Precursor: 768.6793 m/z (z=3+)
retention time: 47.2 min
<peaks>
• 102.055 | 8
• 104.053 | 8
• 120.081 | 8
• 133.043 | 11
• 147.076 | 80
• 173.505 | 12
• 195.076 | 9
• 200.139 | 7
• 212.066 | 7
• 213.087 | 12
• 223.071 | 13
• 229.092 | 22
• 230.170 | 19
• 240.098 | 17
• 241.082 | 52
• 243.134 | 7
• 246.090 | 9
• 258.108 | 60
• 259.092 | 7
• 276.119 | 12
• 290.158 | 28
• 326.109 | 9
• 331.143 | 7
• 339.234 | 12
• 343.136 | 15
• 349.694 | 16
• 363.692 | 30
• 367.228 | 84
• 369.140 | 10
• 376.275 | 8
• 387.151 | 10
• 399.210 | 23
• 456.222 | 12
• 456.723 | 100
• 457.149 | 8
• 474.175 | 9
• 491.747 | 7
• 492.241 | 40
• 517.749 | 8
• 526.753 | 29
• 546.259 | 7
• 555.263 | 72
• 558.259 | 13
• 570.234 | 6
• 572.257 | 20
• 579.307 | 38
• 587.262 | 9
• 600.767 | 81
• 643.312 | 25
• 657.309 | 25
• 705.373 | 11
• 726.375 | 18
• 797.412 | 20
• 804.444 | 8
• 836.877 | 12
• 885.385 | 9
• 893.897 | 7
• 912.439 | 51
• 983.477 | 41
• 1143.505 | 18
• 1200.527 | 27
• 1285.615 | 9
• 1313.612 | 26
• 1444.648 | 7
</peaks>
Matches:
  [+229.1629]-HPDFADAC[+57.0215]GLMNNNIEEQ	near certain, 99%
PTMs: a TMT 6/10/11-plex tag on the N-terminus and carbamidomethylation on C8 | Chemical formula: C93[13C]4H147N26[15N]O34S2 | Theoretical neutral mass: 2303.0150 Da | Precursor error: +0.5 ppm | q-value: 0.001 | Species: Homo sapiens | Peptide ends: one end was not made by the enzyme
Assigned peaks:
102.055 → imm(E)
104.053 → imm(M)
120.081 → imm(F)
133.043 → imm(C(cam))
147.076 → y1
213.087 → internal-PD
229.092 → internal-NN
230.170 → tag ion
243.134 → internal-IE
246.090 → internal-MN
258.108 → y2-18
259.092 → y2-17
276.119 → y2
290.158 → b3(2+)
331.143 → internal-C[+57.0215]GL
339.234 → a1
343.136 → internal-NNN
363.692 → b4(2+)
367.228 → b1
387.151 → y3-18
399.210 → b5(2+)
456.222 → internal-NNNI
456.723 → b6(2+)
474.175 → internal-MNNN
492.241 → b7(2+)
572.257 → b8(2+)
579.307 → b3
600.767 → b9(2+)
657.309 → b10(2+)
726.375 → b4
797.412 → b5
836.877 → b13(2+)
885.385 → b14-17(2+)
893.897 → b14(2+)
912.439 → b6
983.477 → b7
1143.505 → b8
1200.527 → b9
1285.615 → a10
1313.612 → b10
1444.648 → b11

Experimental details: The biological material was derived from Homo sapiens. Experimental condition: material: pituitary tumour tissue; clinical group: non-functioning pituitary tumour; extract: TiO2 phosphopeptide enrichment; tmt channels: non-invasive/non-recurrent (126), invasive (127, 129), recurrent (130); fraction: bRPLC fraction 12. Digestion protease: trypsin. Tandem mass spectra were obtained on LTQ Orbitrap by means of HCD fragmentation.